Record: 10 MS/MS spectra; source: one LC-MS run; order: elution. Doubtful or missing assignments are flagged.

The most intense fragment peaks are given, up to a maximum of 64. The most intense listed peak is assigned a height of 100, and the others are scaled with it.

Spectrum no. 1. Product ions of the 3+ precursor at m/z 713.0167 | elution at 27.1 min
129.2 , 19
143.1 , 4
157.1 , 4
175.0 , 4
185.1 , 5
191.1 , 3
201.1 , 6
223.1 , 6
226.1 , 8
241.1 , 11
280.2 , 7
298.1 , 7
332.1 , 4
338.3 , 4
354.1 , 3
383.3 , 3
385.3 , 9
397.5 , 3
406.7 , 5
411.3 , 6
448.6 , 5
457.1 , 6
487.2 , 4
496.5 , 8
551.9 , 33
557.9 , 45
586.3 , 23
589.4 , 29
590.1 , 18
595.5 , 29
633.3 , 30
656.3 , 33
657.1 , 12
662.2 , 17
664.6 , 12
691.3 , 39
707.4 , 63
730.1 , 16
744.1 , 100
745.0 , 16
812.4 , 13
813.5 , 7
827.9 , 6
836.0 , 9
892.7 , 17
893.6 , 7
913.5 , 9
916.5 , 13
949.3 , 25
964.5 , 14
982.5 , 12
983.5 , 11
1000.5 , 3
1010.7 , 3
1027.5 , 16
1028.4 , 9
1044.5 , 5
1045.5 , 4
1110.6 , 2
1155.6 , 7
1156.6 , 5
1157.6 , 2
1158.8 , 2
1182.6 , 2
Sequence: VERPDSQTNKPPHPSLLSC[Dioxidation]
Certainty: probable, 90%
Peak labels:
241.1 → y2
354.1 → y3
982.5 → y9
1110.6 → y10
385.3 → b3
812.4 → b7
406.7 → b7^2+
913.5 → b8
1027.5 → b9
1155.6 → b10
744.1 → b13^2+
836.0 → b15^2+
557.9 → b15^3+
892.7 → b16^2+
595.5 → b16^3+
949.3 → b17^2+
662.2 → b18^3+
223.1 → y2-H2O
964.5 → y9-H2O
201.1 → a2
633.3 → y6-H2O or b17^3+
656.3 → a6 or b18-H2O^3+
707.4 → parent-H2O^3+
813.5 → b7 isotope
1028.4 → b9 isotope
1156.6 → b10 isotope

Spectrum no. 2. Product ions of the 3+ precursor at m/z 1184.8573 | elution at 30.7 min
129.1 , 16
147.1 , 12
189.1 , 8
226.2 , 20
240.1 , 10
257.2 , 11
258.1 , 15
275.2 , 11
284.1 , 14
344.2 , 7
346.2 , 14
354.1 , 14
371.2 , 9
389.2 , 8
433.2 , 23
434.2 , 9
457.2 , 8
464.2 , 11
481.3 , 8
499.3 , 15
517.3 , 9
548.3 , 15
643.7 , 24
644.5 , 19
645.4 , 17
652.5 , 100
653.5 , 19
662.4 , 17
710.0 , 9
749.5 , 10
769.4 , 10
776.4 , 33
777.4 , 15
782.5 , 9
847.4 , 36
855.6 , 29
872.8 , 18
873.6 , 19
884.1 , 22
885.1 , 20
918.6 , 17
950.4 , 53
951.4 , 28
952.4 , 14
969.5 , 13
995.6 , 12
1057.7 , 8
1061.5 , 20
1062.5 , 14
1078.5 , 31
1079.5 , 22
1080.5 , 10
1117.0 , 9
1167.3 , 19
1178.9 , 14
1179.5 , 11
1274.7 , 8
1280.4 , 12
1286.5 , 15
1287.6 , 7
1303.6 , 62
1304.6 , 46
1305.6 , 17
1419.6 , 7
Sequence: TSLSQKPLNNNSEGDAEGFGSDPQQCANNDSAQK at M+1
Certainty: possible, 40%
Other possibilities: TSLSQKPLNNNSEGDAEGFGSDPQQ[Deamidated]CANNDSAQK (unlikely, 20%); TSLSQKPLNNNSEGDAEGFGSDPQ[Deamidated]QCANNDSAQK (unlikely, 20%); something unlisted (unlikely, 20%)
Peak labels, assuming the first:
147.1 → y1
275.2 → y2
346.2 → y3
433.2 → y4
548.3 → y5
662.4 → y6
776.4 → y7
847.4 → y8
950.4 → y9
1078.5 → y10
1303.6 → y12
652.5 → y12^2+
710.0 → y13^2+
884.1 → y17^2+
189.1 → b2
389.2 → b4
517.3 → b5
855.6 → b8
969.5 → b9
995.6 → b19^2+
129.1 → y1-H2O
257.2 → y2-H2O
1286.5 → y12-NH3
284.1 → b3-H2O
499.3 → b5-H2O
1179.5 → b11-H2O
1178.9 → parent-H2O^3+
434.2 → y4 isotope
777.4 → y7 isotope
951.4 → y9 isotope
1079.5 → y10 isotope
1287.6 → y12-NH3 isotope
1304.6 → y12 isotope

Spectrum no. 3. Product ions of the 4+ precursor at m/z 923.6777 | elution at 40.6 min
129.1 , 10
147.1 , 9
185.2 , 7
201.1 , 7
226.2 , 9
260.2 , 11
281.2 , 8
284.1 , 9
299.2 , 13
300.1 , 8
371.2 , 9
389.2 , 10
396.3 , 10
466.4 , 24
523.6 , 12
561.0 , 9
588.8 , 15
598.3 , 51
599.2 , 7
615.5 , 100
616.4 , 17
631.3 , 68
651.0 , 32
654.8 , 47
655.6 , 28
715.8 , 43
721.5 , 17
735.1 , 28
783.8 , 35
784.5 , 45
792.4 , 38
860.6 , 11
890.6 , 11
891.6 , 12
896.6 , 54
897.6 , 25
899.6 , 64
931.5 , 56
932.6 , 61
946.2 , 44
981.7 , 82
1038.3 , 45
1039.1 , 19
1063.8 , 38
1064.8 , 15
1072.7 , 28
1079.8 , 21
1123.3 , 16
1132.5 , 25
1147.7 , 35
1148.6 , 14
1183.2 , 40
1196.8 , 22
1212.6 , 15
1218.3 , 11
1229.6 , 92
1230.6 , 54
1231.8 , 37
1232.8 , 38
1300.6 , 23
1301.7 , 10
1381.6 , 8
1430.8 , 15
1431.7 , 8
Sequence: GHWRWS[Phospho]PEHNAQPQVALSTEAPSNPDDSKELK
Certainty: likely, 80%
Other possibilities: something unlisted (unlikely, 20%)
Peak labels:
147.1 → y1
260.2 → y2
389.2 → y3
931.5 → y8
466.4 → y8^2+
523.6 → y9^2+
1132.5 → y10
1229.6 → y11
615.5 → y11^2+
1300.6 → y12
651.0 → y12^2+
1063.8 → y20^2+
946.2 → b15^2+
981.7 → b16^2+
654.8 → b16^3+
1038.3 → b17^2+
721.5 → b18^3+
1196.8 → b20^2+
1381.6 → b24^2+
129.1 → y1-H2O
371.2 → y3-H2O
792.4 → b6-H3PO4
735.1 → b12-H3PO4^2+
932.6 → b16-H3PO4^2+
1072.7 → b18-H2O^2+
1123.3 → b19-H2O^2+
1147.7 → b20-H3PO4^2+
1183.2 → b21-H3PO4^2+
783.8 → b12^2+ or b13-H3PO4^2+
1212.6 → y11-NH3 or y31^3+
899.6 → parent-H3PO4^4+
1230.6 → y11 isotope
1301.7 → y12 isotope

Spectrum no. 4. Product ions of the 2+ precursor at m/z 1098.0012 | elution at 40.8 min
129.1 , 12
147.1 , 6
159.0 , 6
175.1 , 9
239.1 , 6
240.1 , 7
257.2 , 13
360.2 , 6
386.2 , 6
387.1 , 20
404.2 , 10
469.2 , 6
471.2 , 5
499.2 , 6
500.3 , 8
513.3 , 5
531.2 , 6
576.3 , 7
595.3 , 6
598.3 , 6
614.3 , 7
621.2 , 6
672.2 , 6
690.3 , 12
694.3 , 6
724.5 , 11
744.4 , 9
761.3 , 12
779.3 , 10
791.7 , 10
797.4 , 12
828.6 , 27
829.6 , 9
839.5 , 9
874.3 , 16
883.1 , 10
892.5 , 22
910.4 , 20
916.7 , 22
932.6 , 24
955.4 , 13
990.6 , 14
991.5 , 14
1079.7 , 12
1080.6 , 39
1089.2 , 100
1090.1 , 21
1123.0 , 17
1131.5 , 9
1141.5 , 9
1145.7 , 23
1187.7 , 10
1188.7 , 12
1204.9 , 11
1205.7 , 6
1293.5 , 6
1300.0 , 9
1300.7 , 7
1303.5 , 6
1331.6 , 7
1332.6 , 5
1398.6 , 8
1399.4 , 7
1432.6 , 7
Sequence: QQFLNMTNFDHQNSENVK at M+1
Certainty: probable, 90%
Peak labels:
147.1 → y1
360.2 → y3
576.3 → y5
690.3 → y6
955.4 → y8
1331.6 → y11
1432.6 → y12
839.5 → y14^2+
257.2 → b2
404.2 → b3
129.1 → y1-H2O
471.2 → y4-H2O
672.2 → y6-H2O
239.1 → b2-H2O
240.1 → b2-NH3
386.2 → b3-H2O
387.1 → b3-NH3
499.2 → b4-H2O
500.3 → b4-NH3
614.3 → b5-NH3
744.4 → b6-H2O
1332.6 → y11 isotope

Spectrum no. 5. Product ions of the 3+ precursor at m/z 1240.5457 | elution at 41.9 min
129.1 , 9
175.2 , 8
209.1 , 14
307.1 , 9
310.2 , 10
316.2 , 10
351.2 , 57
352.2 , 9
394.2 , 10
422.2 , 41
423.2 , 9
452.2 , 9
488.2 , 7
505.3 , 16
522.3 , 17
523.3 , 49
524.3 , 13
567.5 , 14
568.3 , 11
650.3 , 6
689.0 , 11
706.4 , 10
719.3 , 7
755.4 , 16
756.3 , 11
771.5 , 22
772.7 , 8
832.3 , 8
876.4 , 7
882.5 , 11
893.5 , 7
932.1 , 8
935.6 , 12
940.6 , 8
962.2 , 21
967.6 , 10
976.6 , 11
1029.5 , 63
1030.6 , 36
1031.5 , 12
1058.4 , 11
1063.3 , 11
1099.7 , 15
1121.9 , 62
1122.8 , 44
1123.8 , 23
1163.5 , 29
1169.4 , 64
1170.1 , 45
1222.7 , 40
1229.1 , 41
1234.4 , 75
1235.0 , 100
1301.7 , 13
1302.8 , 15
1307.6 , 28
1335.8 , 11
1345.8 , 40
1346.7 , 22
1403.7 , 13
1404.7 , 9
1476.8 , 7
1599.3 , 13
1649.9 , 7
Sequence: VNHATPSAAYAHSADRDWYSDNEMPPEALSQGCK at M+1
Certainty: unlikely, 30%
Other possibilities: VNHATPSAAYAHSADR[Deamidated]DWYSDNEMPPEALSQGCK (unlikely, 20%); VNHATPSAAYAHSADRDWYSDN[Deamidated]EMPPEALSQGCK (unlikely, 20%); something unlisted (unlikely, 30%)
Peak labels, assuming the first:
307.1 → y3
522.3 → y5
706.4 → y7
1029.5 → y10
1403.7 → y13
1169.4 → y32^3+
351.2 → b3
422.2 → b4
523.3 → b5
1307.6 → b13
1649.9 → b16
1345.8 → b24^2+
962.2 → b26^3+
129.1 → y1-H2O
505.3 → b5-H2O
832.3 → b9-NH3
1476.8 → b15-NH3
394.2 → a4
1234.4 → parent-H2O^3+
352.2 → b3 isotope
423.2 → b4 isotope
524.3 → b5 isotope
1030.6 → y10 isotope
1404.7 → y13 isotope

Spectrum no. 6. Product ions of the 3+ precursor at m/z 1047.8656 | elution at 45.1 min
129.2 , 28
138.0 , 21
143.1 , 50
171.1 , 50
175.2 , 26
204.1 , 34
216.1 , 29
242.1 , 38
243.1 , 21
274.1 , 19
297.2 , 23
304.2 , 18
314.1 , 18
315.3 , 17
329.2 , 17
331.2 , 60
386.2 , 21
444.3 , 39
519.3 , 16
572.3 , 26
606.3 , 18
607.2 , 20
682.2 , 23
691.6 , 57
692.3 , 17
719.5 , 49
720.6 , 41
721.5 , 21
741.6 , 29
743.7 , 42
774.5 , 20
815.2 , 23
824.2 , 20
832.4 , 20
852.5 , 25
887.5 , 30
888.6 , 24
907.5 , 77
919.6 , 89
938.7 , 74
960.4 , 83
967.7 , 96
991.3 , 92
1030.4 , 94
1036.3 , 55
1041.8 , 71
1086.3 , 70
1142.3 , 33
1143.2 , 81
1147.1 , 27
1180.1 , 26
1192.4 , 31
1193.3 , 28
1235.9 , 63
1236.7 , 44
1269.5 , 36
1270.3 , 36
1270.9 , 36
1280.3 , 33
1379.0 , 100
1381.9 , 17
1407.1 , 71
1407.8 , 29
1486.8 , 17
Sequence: GIASGPTSSVLGAHTENQASSDSVLSDKLPSK at M+1
Certainty: likely, 80%
Other possibilities: GIASGPTSSVLGAHTEN[Deamidated]QASSDSVLSDKLPSK (unlikely, 5%)
A deamidated peptide is hard to tell from a heavier isotope of the unmodified one.
Peak labels, assuming the first:
331.2 → y3
444.3 → y4
572.3 → y5
774.5 → y7
887.5 → y8
1086.3 → y21^2+
1192.4 → y23^2+
1235.9 → y24^2+
824.2 → y24^3+
1407.1 → y28^2+
171.1 → b2
242.1 → b3
329.2 → b4
386.2 → b5
129.2 → y1-H2O
216.1 → y2-H2O
314.1 → y3-NH3
143.1 → a2
1041.8 → parent-H2O^3+

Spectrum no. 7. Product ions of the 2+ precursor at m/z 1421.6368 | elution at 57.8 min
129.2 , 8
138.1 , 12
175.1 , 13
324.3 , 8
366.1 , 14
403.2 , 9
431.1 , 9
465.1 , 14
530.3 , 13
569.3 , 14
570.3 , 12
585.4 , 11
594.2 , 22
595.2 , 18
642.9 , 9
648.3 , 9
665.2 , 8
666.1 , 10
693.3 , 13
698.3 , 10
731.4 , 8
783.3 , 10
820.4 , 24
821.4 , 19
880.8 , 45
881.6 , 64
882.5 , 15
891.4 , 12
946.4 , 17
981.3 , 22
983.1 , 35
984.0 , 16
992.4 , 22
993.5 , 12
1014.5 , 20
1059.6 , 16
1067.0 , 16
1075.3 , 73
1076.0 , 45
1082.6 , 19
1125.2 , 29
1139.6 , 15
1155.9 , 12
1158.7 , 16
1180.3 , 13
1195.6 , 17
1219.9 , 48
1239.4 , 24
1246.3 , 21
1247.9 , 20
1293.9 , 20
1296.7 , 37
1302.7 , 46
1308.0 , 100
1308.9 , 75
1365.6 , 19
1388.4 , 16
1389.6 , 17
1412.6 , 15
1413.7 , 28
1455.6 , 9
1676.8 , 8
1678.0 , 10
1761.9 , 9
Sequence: YSDVEVPASVTGHSFASDGDSGTCSPLR at M+1
Certainty: probable, 85%
Other possibilities: something unlisted (unlikely, 15%)
Peak labels:
175.1 → y1
820.4 → y8
992.4 → y10
1412.6 → y14
1075.3 → y22^2+
366.1 → b3
465.1 → b4
594.2 → b5
693.3 → b6
665.2 → a6
993.5 → y10 isotope

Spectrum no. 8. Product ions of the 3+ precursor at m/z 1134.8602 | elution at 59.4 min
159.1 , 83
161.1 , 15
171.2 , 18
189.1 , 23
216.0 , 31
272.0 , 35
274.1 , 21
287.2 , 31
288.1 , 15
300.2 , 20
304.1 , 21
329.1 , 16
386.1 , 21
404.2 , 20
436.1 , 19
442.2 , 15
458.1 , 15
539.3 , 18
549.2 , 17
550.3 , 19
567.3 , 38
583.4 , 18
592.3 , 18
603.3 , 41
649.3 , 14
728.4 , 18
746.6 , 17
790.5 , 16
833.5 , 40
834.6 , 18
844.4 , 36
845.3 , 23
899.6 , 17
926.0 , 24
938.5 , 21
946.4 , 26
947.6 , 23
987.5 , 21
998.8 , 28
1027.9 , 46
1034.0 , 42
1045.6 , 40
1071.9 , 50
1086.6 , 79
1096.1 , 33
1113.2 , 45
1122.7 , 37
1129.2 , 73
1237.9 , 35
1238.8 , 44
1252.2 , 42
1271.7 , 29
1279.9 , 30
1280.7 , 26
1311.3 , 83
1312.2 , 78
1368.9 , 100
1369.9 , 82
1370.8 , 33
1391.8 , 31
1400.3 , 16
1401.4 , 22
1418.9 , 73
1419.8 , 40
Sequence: STTNYVDFYSTKRPSYRAEQ[Deamidated]YPGSPDSWV
Certainty: possible, 60%
Other possibilities: STTNYVDFYSTKRPSYRAEQYPGSPDSWV at M+1 (unlikely, 25%); something unlisted (unlikely, 15%)
A deamidated peptide is hard to tell from a heavier isotope of the unmodified one.
Peak labels, assuming the first:
304.1 → y2
603.3 → y5
844.4 → y8
998.8 → y17^2+
1113.2 → y19^2+
1237.9 → y21^2+
1368.9 → y23^2+
1418.9 → y24^2+
946.4 → y24^3+
189.1 → b2
404.2 → b4
567.3 → b5
583.4 → b15^3+
1096.1 → b28^3+
171.2 → b2-H2O
272.0 → b3-H2O
386.1 → b4-H2O
549.2 → b5-H2O
550.3 → b5-NH3
649.3 → b6-NH3
1391.8 → b24-H2O^2+
161.1 → a2
539.3 → a5
1034.0 → b17^2+ or b27^3+
1129.2 → parent-H2O^3+
159.1 → imm. W
845.3 → y8 isotope

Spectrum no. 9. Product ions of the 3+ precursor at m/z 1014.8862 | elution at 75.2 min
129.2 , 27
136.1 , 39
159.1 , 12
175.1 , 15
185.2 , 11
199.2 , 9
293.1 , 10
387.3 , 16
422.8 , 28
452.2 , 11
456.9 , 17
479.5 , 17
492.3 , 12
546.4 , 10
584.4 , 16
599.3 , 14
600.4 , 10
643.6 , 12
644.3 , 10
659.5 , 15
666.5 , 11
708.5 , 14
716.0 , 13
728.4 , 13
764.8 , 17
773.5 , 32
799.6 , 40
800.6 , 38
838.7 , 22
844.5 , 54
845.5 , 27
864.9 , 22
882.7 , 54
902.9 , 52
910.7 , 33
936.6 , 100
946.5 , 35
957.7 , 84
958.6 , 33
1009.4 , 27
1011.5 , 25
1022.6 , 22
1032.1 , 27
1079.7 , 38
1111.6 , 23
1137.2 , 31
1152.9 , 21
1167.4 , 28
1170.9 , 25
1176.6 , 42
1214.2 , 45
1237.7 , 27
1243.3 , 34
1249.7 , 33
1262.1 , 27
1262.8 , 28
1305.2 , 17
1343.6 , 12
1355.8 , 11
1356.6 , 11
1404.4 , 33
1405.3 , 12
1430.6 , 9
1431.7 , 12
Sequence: AHNGSLQHLTWLGLQWNSLSTLPAIRK at M+1
Certainty: unlikely, 35%
Other possibilities: something unlisted (likely, 65%)
Peak labels:
584.4 → y5
764.8 → b14^2+
1022.6 → b18^2+
129.2 → y1-H2O
708.5 → b13^2+ or b7
159.1 → imm. W

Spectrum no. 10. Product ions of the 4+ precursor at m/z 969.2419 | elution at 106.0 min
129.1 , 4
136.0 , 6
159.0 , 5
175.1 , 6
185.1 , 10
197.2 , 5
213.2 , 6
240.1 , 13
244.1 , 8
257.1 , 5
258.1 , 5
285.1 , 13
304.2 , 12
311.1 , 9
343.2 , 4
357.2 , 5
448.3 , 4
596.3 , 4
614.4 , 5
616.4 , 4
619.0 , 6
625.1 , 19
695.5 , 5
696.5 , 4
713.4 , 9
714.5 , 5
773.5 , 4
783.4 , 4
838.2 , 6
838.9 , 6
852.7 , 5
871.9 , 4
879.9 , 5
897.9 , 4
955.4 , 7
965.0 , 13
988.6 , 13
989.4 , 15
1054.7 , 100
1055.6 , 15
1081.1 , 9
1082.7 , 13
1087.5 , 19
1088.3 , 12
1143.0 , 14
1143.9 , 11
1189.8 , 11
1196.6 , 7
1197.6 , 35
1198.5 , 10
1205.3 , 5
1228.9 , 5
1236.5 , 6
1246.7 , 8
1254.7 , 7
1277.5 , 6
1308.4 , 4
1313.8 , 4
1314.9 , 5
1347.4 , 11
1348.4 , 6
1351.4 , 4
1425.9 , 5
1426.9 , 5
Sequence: GTVLDQVPVNPSLYLIKYDGFDCVYGLELNKDER at M+1
Certainty: probable, 85%
Other possibilities: something unlisted (unlikely, 15%)
Peak labels:
175.1 → y1
304.2 → y2
1236.5 → y10
619.0 → y10^2+
1082.7 → y18^2+
1425.9 → y24^2+
1054.7 → y27^3+
159.0 → b2
614.4 → b6
713.4 → b7
240.1 → b3-H2O
596.3 → b6-H2O
695.5 → b7-H2O
1189.8 → b12-H2O
343.2 → a4
1087.5 → b20^2+ or y28^3+
136.0 → imm. Y
714.5 → b7 isotope

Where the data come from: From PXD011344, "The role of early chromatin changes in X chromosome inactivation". Sampled organism(s): Mus musculus. Experimental condition: strain: TX1072 female embryonic stem cell line or derived clone; material: embryonic stem cell nuclear extract; extract: anti-FLAG immunoprecipitation, on-bead digest. The proteins underwent trypsin digestion. Fragmentation was carried out by HCD, with Orbitrap Fusion as the instrument. Fragment tolerance: 0.5 m/z.